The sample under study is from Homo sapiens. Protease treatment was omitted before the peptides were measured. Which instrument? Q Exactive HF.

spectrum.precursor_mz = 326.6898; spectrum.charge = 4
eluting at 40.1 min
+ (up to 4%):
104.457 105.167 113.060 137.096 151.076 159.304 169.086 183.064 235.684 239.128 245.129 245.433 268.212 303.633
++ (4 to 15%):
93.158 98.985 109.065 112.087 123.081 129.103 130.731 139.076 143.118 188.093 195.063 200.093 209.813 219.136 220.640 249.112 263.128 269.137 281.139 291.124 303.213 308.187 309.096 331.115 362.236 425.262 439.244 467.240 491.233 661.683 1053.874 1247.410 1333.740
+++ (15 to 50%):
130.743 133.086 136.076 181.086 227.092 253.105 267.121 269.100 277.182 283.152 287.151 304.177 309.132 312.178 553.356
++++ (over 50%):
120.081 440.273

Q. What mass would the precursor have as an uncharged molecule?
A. 1302.730 Da, i.e. (m/z − 1.00728) × 4.

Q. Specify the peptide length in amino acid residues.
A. Its length is 10 residues.

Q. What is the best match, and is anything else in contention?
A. FRYNGLIHRK
Probability correct: 0.99

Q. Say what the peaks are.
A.
Imm-R-NH3	112.087
Imm-F	120.081
y1-H2O	129.103
Imm-Y	136.076
y3++	220.640
y4++	277.182
b2-NH3	287.151
y2	303.213
b2	304.177
y6++	362.236
a3	439.244
y3	440.273
b3	467.240
int RYNG	491.233
y4	553.356

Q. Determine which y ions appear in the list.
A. y2, y3, y4 and y6.

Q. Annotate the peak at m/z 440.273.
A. m/z 440.273 represents y3, namely the last 3 residues (HRK), charge 1+.

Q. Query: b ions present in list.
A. b2 and b3.

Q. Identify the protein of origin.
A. Large ribosomal subunit protein eL28 (RPL28, P46779), residues 38 to 47.